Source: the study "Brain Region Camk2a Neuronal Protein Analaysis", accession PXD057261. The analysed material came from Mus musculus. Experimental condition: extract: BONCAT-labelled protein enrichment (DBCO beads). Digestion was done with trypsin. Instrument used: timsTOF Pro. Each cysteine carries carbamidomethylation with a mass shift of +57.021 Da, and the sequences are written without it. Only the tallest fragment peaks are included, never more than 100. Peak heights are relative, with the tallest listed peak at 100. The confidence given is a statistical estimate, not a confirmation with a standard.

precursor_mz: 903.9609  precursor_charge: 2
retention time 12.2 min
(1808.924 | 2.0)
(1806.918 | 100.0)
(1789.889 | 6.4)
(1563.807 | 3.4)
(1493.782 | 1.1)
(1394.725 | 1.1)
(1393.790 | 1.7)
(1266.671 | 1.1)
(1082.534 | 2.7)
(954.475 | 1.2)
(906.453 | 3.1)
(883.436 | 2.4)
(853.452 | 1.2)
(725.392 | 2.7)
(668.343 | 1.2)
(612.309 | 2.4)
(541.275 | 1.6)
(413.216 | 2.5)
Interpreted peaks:
668.343	y5
883.436	y7 +TN
954.475	y8 +A
1082.534	y9 +Q
1266.671	y11 +AL
1394.725	y12 +Q
1493.782	y13 +V
413.216	b4
541.275	b5 +Q
612.309	b6 +A
725.392	b7 +L
853.452	b8 +Q
1806.918	parent
Plausible peptides:
1. NQAVQALQATNHNLER	secure
Bond coverage: 8 of 15; From protein: Ubiquitin carboxyl-terminal hydrolase 13 (Usp13, Q5BKP2); Species: Mus musculus; Measured neutral mass: 1805.907 Da; Order taken from the database: N1-A3, T10-N11, H12-R16